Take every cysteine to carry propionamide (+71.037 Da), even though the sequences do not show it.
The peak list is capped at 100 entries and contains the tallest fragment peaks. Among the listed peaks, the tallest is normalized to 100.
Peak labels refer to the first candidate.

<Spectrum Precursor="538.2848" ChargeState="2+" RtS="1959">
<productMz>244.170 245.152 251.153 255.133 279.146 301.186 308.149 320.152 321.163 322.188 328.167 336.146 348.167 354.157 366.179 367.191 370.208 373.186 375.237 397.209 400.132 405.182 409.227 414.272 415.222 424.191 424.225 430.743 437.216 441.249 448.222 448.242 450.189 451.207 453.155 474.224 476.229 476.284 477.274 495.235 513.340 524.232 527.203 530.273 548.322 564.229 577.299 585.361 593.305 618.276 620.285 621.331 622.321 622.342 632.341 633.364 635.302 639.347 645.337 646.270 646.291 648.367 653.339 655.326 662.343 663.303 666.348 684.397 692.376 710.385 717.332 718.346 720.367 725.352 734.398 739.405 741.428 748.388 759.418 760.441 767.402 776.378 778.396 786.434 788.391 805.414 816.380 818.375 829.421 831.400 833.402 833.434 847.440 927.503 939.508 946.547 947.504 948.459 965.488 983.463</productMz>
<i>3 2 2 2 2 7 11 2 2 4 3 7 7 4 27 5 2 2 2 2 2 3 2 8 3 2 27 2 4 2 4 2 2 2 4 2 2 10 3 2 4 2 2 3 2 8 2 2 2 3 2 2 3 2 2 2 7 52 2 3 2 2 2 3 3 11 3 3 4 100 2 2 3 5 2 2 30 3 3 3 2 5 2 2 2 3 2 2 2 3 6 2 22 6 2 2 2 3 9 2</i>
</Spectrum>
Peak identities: 375.237: y3 +SLR; 476.284: y4 +T; 639.347: y5 +Y; 710.385: y6 +A; 847.440: y7 +H; 424.225: y7++; 366.179: b3 +DIH; 437.216: b4 +A; 621.331: y5-H2O; 622.321: y5-NH3; 692.376: y6-H2O; 415.222: y7-H2O++; 348.167: b3-H2O; 251.153: internal IH; 322.188: internal IHA
Peptide call: DIHAYTSLR
How sure: 0.99
Could also be: none close
PTMs: none | Intensity explained: 48% | Backbone bonds with an ion: 5 of 8 | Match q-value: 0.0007 | Organism: Homo sapiens | Observed mass: 1074.555 Da

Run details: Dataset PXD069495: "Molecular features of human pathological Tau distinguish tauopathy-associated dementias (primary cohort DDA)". Organism(s): Homo sapiens. Conditions of this sample: material: cerebral cortex; clinical group: Alzheimer disease; extract: sarkosyl-insoluble fraction. Digestion protease: trypsin. Acquisition was done on timsTOF Pro.